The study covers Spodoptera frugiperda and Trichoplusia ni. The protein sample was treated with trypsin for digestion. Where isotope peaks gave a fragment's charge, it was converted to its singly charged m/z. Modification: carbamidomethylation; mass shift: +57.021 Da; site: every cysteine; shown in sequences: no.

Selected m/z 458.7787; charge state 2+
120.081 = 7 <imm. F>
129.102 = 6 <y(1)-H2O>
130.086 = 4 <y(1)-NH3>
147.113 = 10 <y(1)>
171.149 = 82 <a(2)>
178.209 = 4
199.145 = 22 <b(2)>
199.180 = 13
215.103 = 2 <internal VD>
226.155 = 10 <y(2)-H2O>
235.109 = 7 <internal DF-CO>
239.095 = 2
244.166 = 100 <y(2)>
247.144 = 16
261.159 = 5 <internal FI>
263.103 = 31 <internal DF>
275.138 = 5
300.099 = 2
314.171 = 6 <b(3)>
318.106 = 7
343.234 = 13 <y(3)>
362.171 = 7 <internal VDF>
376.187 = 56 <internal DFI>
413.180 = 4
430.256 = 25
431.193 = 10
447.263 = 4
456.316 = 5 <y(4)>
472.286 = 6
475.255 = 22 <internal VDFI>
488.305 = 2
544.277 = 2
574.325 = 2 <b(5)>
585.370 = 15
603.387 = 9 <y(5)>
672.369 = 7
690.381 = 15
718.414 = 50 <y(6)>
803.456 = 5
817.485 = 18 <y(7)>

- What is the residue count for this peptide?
  Residue count: 8.

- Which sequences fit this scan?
  VVDFIVPK
Confidence: secure, 99%
Other contenders: n/a

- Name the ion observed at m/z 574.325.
  The peak at m/z 574.325 is assigned to b(5), which represents the first 5 residues (VVDFI), charge 1+.